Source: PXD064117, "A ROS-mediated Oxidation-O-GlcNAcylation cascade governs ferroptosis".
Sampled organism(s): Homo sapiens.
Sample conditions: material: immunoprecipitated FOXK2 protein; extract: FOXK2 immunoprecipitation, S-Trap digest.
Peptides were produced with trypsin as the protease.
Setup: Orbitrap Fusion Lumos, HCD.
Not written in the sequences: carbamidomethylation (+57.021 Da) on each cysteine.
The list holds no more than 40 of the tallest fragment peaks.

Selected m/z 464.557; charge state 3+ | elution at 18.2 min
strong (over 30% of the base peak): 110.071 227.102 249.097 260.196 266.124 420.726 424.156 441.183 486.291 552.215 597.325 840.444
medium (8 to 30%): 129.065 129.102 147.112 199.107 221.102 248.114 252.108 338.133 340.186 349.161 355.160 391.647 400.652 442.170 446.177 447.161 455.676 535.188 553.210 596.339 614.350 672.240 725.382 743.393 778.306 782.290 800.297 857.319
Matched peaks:
| m/z | ion |
|---|---|
| 147.112 | y1 +K |
| 260.196 | y2 +L |
| 486.291 | y4 +PE |
| 614.350 | y5 +Q |
| 743.393 | y6 +E |
| 840.444 | y7 +P |
| 420.726 | y7 2+ |
| 252.108 | b2 +HN |
| 424.156 | b4 +GD |
| 552.215 | b5 +Q |
| 778.306 | b7 +PE |
| 129.102 | y1-H2O |
| 596.339 | y5-H2O |
| 597.325 | y5-NH3 |
| 725.382 | y6-H2O |
| 535.188 | b5-NH3 |
| 199.107 | PE-CO internal |
| 227.102 | PE internal |
| 340.186 | PEL internal |
| 355.160 | QPE internal |
| 110.071 | Imm-H |
Proposed sequence: HNGDQPEQPELK, 99%
Chemical formula: C58H90N18O22; Monoisotopic mass: 1390.6477 Da; Share of listed intensity explained: 61%; Bond coverage: 8 of 11; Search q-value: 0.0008; Species: Homo sapiens; Order not fixed by the main ion series: H1-N2, G3-D4, P9-E10